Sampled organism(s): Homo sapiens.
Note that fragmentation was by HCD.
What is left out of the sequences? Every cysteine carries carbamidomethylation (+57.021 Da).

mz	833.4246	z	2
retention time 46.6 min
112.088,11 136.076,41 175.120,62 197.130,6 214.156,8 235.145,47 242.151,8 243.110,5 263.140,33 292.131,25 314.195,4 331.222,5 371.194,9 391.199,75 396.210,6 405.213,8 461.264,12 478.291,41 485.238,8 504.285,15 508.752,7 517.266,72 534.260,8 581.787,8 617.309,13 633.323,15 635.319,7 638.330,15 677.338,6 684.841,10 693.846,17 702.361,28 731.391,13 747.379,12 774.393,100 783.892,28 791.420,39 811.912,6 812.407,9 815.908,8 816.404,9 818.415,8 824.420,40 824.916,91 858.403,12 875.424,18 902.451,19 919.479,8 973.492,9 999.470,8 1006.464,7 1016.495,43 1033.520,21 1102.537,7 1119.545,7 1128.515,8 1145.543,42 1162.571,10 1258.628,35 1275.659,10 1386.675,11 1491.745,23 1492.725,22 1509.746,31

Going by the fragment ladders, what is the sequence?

The precursor, m/z 833.4246 with charge state 2+, has neutral mass 1664.835 Da.

Reading the y ions from the C-terminus, with water plus a proton (19.018) as the start:
y1 175.120: +156.102 = R
y2 331.222: +156.102 = R
y3 478.291: +147.069 = F
y? 791.420: +313.129 = unidentified residues
y? 919.479: +128.059 = Q
y? 1033.520: +114.041 = N
y? 1162.571: +129.051 = E
y? 1275.659: +113.088 = L/I
Whole peptide (MH+) minus the last y ion: 390.18 = unidentified residues

With a proton (1.007) as the starting point, the b ladder from the N-terminus reads:
b2 263.140: +262.133 = possibly V + Y
b3 391.199: +128.059 = Q
b4 504.285: +113.086 = L/I
b5 633.323: +129.038 = E
b6 747.379: +114.056 = N
b7 875.424: +128.045 = Q

Together the steps give [262.133]QLENQ[313.129]FRR, with each open stretch written as its mass. I and L are not distinguished.

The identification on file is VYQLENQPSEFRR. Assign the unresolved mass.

VY accounts for the 262.133 gap (calc. 262.132).
PSE accounts for the 313.129 gap (calc. 313.127).
Its calculated mass is 1664.827 Da, and the precursor gives 1664.835.

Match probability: 0.99
Fragment assignments:
* 175.120 = y1
* 331.222 = y2
* 478.291 = y3
* 791.420 = y6
* 396.210 = y6^2
* 919.479 = y7
* 1033.520 = y8
* 517.266 = y8^2
* 1162.571 = y9
* 581.787 = y9^2
* 1275.659 = y10
* 638.330 = y10^2
* 702.361 = y11^2
* 783.892 = y12^2
* 263.140 = b2
* 391.199 = b3
* 504.285 = b4
* 633.323 = b5
* 747.379 = b6
* 875.424 = b7
* 1491.745 = b12
* 314.195 = y2-NH3
* 461.264 = y3-NH3
* 677.338 = y5-NH3
* 774.393 = y6-NH3
* 902.451 = y7-NH3
* 1016.495 = y8-NH3
* 508.752 = y8-NH3^2
* 1145.543 = y9-NH3
* 1258.628 = y10-NH3
* 1386.675 = y11-NH3
* 693.846 = y11-NH3^2
* 858.403 = b7-NH3
* 235.145 = a2
* 824.420 = parent-H2O^2
* 824.916 = parent-NH3^2
* 214.156 = int QL-CO
* 242.151 = int QL
* 243.110 = int NQ
* 292.131 = int YQ
* 371.194 = int QLE
* 405.213 = int YQL
* 485.238 = int QLEN
* 534.260 = int YQLE
* 617.309 = int PSEFR
* 112.088 = immonium R-NH3
* 136.076 = immonium Y